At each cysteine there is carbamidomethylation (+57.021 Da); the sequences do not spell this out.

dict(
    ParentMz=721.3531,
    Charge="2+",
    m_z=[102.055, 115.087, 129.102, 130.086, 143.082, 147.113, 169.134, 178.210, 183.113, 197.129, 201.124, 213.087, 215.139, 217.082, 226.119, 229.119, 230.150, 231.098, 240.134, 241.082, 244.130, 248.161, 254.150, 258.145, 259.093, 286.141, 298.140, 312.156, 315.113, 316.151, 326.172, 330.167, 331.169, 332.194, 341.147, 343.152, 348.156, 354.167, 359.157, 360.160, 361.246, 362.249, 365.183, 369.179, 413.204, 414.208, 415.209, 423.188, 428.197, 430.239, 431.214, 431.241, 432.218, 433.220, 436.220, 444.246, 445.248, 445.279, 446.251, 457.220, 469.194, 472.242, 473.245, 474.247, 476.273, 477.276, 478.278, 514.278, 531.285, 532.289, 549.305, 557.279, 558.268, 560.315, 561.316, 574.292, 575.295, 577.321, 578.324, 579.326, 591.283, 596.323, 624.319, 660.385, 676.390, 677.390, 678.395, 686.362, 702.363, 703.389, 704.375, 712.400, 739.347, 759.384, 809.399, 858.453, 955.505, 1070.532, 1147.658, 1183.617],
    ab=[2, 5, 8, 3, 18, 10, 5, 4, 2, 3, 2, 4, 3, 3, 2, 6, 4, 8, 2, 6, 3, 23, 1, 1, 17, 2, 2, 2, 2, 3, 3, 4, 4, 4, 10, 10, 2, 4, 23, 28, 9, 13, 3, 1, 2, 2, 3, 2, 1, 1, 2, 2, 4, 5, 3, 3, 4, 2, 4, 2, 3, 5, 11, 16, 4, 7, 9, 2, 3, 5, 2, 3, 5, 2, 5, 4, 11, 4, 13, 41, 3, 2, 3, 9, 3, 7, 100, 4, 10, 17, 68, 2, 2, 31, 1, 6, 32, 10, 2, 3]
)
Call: EEIDPVGPCIGQK
Match confidence: near certain
Modifications: only the fixed ones | Calculated mass: 1440.6919 Da | Mass error: -0.2 ppm | Cleavages seen: 9 of 12 | Observed mass: 1440.692 Da | Stretches of unproven order: P8-C9, G11-Q12
Fragment annotation: y9+ at 955.505 | y7+ at 759.384 | b2+ at 259.093 | y10+ at 1070.532 | y1+ at 147.113 | y6+ at 702.363 | y1-H2O+ at 129.102 | a2+ at 231.098 | y8+ at 858.453 | b2-H2O+ at 241.082 | y3+ at 332.194 | b3-H2O+ at 354.167 | b4-H2O+ at 469.194 | y1-NH3+ at 130.086 | y11+ at 1183.617 | a1+ at 102.055 | y4+ at 445.279 | y2-NH3+ at 258.145

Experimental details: The origin of the sample is Borreliella burgdorferi. Sample details: run type: fraction series; strain: B31-5A4; extract: total proteome, high pH reversed-phase fractionation; fraction: fraction 7.